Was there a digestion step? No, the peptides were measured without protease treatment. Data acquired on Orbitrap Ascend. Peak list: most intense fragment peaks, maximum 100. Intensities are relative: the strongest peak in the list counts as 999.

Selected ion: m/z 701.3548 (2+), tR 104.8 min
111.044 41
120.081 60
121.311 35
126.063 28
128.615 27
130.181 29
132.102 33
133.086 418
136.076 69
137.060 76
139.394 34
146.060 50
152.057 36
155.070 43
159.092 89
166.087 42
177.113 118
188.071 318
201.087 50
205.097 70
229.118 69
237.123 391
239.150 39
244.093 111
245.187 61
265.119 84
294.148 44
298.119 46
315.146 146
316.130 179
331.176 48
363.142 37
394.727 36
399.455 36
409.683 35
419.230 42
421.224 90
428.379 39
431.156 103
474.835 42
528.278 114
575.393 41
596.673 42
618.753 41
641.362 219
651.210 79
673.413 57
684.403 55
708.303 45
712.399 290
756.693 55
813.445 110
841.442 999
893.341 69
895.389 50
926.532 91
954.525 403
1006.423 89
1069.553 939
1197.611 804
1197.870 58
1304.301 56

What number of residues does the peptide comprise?
The peptide has 11 residues.

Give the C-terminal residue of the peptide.
Residue: tryptophan (W).

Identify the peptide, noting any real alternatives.
  RELELAELDQW [near certain]

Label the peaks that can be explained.
159.092 -> W immonium, 201.087 -> internal-AE, 205.097 -> y1, 229.118 -> internal-LD, 244.093 -> internal-DQ, 315.146 -> y2-H2O, 316.130 -> y2-NH3, 421.224 -> b7^2, 431.156 -> y3-NH3, 528.278 -> b4, 641.362 -> b5, 684.403 -> a6, 712.399 -> b6, 813.445 -> a7, 841.442 -> b7, 926.532 -> a8, 954.525 -> b8, 1069.553 -> b9, 1197.611 -> b10

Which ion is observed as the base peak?
The peak at m/z 841.442 is b7: the first 7 residues (RELELAE), charge 1+.

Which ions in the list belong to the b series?
b4, b5, b6, b7, b8, b9 and b10.

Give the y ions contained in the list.
y1.